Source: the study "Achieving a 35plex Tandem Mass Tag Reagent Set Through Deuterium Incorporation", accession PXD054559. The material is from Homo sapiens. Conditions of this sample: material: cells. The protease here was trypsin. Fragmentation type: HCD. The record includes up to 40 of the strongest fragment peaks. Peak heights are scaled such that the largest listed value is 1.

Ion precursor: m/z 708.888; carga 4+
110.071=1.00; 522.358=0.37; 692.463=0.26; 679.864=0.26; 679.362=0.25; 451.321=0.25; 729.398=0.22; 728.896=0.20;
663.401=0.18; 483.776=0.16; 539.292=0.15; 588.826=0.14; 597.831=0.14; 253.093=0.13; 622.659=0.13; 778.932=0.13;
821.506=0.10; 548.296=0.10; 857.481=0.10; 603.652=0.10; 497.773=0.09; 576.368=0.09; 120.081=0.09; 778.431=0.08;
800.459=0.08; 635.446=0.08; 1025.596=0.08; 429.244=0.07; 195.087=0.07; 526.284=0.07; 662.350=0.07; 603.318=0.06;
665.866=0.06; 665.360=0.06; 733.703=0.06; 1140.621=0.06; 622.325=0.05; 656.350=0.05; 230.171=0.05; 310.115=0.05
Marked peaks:
y1: 451.321
y2: 522.358
y3: 635.446
y4: 692.463
y5: 821.506
y7: 1025.596
y8: 1140.621
b3: 576.368
b4: 663.401
b5: 800.459
b6: 857.481
b6++: 429.244
b7++: 497.773
b8++: 548.296
b9++: 597.831
b10++: 679.362
b11++: 728.896
b12++: 778.431
b14+++: 603.318
b15+++: 622.325
b8-H2O++: 539.292
b9-H2O++: 588.826
int(HG): 195.087
int(HD): 253.093
int(HDG): 310.115
immonium H: 110.071
immonium F: 120.081
b14+++ isotope: 603.652
b10++ isotope: 679.864
b11++ isotope: 729.398
b12++ isotope: 778.932
What it could be:
1. [+304.2071]-TGISHGHTVYVVHDGFEGLAK[+304.2071] (prob. 99%)
Modifications: a TMTpro tag on the N-terminus and a TMTpro tag on K21
Elemental formula: C116[13C]14H200N30[15N]4O36
Theoretical neutral mass: 2831.5216 Da
Intensity explained: 88%
Backbone bonds with an ion: 18 of 20
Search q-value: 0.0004
Order taken from the database: T1-I3